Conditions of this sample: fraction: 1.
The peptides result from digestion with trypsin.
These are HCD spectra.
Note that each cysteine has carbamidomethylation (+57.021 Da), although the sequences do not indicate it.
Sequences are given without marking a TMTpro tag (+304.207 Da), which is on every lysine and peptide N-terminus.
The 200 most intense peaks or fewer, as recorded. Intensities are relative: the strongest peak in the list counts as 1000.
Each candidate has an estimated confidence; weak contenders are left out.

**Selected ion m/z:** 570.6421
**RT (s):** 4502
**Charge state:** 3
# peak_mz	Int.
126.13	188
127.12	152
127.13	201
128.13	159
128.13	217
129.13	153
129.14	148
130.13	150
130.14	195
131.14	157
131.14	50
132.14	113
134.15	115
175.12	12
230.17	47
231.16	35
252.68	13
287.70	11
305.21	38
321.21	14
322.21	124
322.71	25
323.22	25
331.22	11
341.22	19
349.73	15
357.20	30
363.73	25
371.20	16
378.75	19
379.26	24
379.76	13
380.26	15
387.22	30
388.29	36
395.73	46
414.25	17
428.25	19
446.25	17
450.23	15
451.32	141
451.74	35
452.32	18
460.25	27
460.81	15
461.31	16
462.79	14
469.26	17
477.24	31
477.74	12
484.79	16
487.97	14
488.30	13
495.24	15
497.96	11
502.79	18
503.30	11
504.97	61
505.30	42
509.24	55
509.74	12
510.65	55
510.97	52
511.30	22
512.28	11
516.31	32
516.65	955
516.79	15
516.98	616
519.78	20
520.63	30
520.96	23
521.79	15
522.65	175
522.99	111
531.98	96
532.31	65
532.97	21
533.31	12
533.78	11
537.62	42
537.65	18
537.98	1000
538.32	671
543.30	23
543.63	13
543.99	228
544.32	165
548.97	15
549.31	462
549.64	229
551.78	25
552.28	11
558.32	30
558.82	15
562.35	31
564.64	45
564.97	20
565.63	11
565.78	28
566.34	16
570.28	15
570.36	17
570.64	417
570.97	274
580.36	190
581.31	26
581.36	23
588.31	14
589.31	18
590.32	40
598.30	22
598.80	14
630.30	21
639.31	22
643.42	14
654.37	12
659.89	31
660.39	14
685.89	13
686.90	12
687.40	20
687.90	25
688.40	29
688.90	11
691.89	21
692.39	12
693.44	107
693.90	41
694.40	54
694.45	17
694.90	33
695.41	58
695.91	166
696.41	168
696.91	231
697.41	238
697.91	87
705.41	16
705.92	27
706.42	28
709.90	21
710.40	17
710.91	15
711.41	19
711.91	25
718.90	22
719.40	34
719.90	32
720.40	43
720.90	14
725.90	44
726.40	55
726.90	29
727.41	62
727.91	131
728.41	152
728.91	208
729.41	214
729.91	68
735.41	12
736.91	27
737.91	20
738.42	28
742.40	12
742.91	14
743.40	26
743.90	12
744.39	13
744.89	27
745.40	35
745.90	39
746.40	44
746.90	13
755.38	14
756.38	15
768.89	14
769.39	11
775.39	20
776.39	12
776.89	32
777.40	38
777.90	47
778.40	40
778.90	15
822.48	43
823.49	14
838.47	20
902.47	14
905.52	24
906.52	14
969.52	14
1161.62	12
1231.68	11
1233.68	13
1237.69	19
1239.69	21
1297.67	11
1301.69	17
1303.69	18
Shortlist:
* RLS[+79.9663]M[+15.9949]EIEK [highly likely, 90%]
Elemental formula: C58[13C]14H127N14[15N]4O24PS; Mass error: -2.1 ppm; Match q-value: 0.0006
Peak annotations:
451.32,y1
580.36,y2
693.44,y3
822.48,y4
969.52,y5
461.31,b1
231.16,b1 2+
287.70,b2 2+
371.20,b3 2+
509.24,b5 2+
565.78,b6 2+
630.30,b7 2+
562.35,y2-H2O
905.52,y5-CH4SO
643.42,b3-H3PO4
322.21,b3-H3PO4 2+
395.73,b4-H3PO4 2+
460.25,b5-H3PO4 2+
516.79,b6-H3PO4 2+
1161.62,b7-H3PO4
581.31,b7-H3PO4 2+
537.98,p-H3PO4 3+
549.31,p-CH4SO 3+
564.64,p-H2O 3+
570.64,p 3+
305.21,intact tag
126.13,reporter
127.12,reporter
127.13,reporter
128.13,reporter
128.13,reporter
129.13,reporter
129.14,reporter
130.13,reporter
130.14,reporter
131.14,reporter
131.14,reporter
132.14,reporter
134.15,reporter
322.71,b3-H3PO4 2+ 13C
452.32,y1 13C
509.74,b5 2+ 13C
538.32,p-H3PO4 3+ 13C
549.64,p-CH4SO 3+ 13C
564.97,p-H2O 3+ 13C
570.97,p 3+ 13C
581.36,y2 13C
694.45,y3 13C
823.49,y4 13C
906.52,y5-CH4SO 13C